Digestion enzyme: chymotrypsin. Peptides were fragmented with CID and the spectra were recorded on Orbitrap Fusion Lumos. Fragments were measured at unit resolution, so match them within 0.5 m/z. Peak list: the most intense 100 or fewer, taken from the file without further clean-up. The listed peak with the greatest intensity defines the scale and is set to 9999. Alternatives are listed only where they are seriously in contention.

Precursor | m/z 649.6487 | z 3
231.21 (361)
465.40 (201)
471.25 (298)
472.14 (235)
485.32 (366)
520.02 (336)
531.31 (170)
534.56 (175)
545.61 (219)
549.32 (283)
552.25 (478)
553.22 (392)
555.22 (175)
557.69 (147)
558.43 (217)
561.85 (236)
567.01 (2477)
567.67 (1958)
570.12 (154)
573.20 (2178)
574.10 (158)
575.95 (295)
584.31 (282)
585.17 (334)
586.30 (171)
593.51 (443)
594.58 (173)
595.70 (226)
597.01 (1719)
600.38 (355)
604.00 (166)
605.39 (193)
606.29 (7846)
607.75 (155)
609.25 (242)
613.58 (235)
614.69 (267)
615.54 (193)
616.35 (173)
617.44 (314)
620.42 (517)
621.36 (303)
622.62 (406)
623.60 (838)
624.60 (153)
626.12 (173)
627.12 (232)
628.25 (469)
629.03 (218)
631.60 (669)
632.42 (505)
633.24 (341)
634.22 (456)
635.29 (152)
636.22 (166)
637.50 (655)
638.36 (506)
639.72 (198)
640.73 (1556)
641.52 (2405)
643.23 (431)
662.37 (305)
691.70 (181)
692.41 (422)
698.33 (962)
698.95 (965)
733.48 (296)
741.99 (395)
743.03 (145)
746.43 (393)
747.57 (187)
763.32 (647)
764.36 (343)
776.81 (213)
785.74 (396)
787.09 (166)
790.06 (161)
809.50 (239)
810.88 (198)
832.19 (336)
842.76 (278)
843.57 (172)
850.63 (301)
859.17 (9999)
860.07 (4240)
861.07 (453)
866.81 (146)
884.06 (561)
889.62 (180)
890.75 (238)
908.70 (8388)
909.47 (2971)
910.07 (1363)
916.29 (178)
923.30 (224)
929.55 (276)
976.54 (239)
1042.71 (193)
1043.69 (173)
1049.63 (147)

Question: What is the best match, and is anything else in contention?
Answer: KGETKSFYPEEVSSM[Oxidation]VL
Match probability: 99%

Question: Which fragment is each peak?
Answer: 231.21 y2, 465.40 y4, 552.25 y5, 910.07 y16^2, 698.33 b12^2, 859.17 b15^2, 573.20 b15^3, 908.70 b16^2, 606.29 b16^3

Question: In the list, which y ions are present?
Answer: y2, y4, y5 and y16.